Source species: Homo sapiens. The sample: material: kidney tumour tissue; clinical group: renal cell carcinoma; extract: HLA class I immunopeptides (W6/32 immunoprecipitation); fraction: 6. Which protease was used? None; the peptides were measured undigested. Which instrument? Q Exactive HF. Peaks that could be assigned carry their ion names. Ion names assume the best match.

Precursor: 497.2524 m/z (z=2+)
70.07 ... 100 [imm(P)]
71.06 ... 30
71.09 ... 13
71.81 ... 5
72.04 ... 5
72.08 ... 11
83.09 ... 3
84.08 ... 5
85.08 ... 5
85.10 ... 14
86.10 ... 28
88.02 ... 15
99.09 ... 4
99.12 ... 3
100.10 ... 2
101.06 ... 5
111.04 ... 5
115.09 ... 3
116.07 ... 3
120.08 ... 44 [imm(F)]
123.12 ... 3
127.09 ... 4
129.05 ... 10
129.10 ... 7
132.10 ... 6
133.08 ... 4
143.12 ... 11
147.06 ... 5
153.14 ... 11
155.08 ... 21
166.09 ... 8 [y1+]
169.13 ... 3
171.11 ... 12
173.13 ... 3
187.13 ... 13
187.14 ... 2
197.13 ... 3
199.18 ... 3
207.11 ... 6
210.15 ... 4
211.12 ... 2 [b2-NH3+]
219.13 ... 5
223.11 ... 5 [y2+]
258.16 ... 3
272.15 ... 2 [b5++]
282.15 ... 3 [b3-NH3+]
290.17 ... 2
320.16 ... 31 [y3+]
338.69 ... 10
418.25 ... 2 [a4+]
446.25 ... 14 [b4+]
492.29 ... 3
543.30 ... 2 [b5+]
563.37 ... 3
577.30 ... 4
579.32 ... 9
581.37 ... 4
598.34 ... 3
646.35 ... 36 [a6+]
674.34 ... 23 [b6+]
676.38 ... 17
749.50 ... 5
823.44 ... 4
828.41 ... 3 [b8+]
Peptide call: ARAFPMPGF (firm, 98%)
Molecular formula: C47H68N12O10S; Calculated monoisotopic mass: 992.4902 Da; Mass error: +0.0 ppm; Bond coverage: 5 of 8; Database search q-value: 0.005; Protein: Serine hydroxymethyltransferase, mitochondrial (SHMT2, P34897); Location: 493-501; Organism: Homo sapiens; Precursor neutral mass: 992.490 Da; Stretches of unproven order: A1-F4